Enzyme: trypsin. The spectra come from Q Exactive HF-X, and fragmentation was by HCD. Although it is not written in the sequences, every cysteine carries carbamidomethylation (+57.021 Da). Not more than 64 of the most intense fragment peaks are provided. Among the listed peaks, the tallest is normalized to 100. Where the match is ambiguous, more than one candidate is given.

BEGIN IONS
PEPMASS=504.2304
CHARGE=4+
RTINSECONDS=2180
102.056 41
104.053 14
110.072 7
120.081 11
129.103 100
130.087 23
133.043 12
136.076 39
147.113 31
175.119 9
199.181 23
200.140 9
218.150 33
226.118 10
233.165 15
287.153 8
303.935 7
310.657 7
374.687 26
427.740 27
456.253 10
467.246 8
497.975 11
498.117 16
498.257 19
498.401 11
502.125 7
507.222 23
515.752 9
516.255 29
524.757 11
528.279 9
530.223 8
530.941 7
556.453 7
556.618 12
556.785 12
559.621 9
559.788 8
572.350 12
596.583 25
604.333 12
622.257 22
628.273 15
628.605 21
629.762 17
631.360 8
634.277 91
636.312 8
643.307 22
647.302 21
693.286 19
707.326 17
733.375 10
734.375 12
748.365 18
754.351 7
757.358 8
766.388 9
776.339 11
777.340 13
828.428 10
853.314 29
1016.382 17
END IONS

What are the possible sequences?
LLREEDNKYCADCEAK
Match probability: 0.99

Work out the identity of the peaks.
129.10 [y1-H2O], 634.28 [y15+++], 102.06 [immonium E], 136.08 [immonium Y], 218.15 [y2], 147.11 [y1], 853.31 [y7], 596.58 [y14+++], 130.09 [y1-NH3], 199.18 [a2], 507.22 [y4], 622.26 [y5], 693.29 [y6], 1016.38 [y8], 629.76 [y10++], 133.04 [immonium C(cam)], 528.28 [int. LREE], 200.14 [y2-H2O], 530.22 [int. REED], 754.35 [b12++]
Likely also present: FRPDMEEEEAKK, 3+, precursor 503.57. Ions: 516.26 [b4], 604.33 [y5], 647.30 [b5], 733.38 [y6], 776.34 [b6]